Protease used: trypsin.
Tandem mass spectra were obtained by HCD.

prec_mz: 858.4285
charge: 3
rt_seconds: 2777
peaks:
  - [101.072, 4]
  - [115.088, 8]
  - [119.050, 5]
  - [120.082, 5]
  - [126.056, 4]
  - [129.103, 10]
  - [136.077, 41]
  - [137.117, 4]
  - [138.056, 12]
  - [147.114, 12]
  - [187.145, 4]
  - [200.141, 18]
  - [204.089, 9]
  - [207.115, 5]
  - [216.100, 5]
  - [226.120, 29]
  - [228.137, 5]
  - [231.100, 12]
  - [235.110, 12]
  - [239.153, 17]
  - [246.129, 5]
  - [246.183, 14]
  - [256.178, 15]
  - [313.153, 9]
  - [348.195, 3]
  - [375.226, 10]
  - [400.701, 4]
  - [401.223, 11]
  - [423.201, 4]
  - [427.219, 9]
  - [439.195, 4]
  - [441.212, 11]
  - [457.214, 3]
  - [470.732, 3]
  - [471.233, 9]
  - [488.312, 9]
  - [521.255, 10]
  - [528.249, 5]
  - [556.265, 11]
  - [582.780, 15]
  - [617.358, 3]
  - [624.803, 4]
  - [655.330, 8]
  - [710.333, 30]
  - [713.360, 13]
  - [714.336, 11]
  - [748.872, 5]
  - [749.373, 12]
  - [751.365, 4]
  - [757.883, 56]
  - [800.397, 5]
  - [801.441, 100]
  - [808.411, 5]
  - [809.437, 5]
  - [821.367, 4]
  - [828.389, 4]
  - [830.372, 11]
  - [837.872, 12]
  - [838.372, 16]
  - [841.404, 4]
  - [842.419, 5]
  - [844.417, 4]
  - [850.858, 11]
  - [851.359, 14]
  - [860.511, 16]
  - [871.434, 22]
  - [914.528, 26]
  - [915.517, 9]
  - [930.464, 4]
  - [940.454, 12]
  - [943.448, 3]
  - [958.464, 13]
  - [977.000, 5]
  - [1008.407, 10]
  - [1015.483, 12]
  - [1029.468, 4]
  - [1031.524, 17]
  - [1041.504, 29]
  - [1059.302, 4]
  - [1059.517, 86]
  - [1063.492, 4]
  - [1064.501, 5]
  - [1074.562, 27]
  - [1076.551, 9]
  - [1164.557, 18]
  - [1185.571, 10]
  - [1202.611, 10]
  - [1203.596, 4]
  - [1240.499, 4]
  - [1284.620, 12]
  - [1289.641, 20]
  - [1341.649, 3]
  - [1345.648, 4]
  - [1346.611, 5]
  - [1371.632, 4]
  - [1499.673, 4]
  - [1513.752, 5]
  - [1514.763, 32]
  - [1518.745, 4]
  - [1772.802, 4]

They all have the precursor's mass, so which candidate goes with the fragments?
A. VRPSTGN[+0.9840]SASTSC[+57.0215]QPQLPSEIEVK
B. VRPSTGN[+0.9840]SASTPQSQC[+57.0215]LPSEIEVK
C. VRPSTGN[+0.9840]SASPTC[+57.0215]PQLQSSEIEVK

Option B, VRPSTGN[+0.9840]SASTPQSQC[+57.0215]LPSEIEVK. The counts of b and y ions that match are 21 for A, 24 for B and 15 for C.

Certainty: 99%
Peak identities: 101.072 = imm Q | 120.082 = b2-NH3²⁺ | 129.103 = y1-H2O | 147.114 = y1 | 216.100 = internal-QS | 226.120 = internal-PQ | 239.153 = b2-NH3 | 246.183 = y2 | 256.178 = b2 | 313.153 = internal-PQS | 375.226 = y3 | 400.701 = b8²⁺ | 401.223 = y7²⁺ | 427.219 = b9-H2O²⁺ | 441.212 = internal-PQSQ | 470.732 = b10-H2O²⁺ | 488.312 = y4 | 521.255 = b11-H2O²⁺ | 556.265 = internal-PSEIE | 617.358 = y5 | 655.330 = internal-PSEIEV | 713.360 = b7 | 748.872 = y13-H2O²⁺ | 749.373 = y13-NH3²⁺ | 757.883 = y13²⁺ | 800.397 = b8 | 801.441 = y7 | 808.411 = y14²⁺ | 821.367 = b16-H2O²⁺ | 830.372 = b16²⁺ | 871.434 = b9 | 914.528 = y8 | 930.464 = a10 | 940.454 = b10-H2O | 958.464 = b10 | 1031.524 = a11 | 1041.504 = b11-H2O | 1059.517 = b11 | 1074.562 = y9 | 1164.557 = b22²⁺ | 1185.571 = y10-NH3 | 1202.611 = y10 | 1284.620 = b13 | 1289.641 = y11 | 1514.763 = y13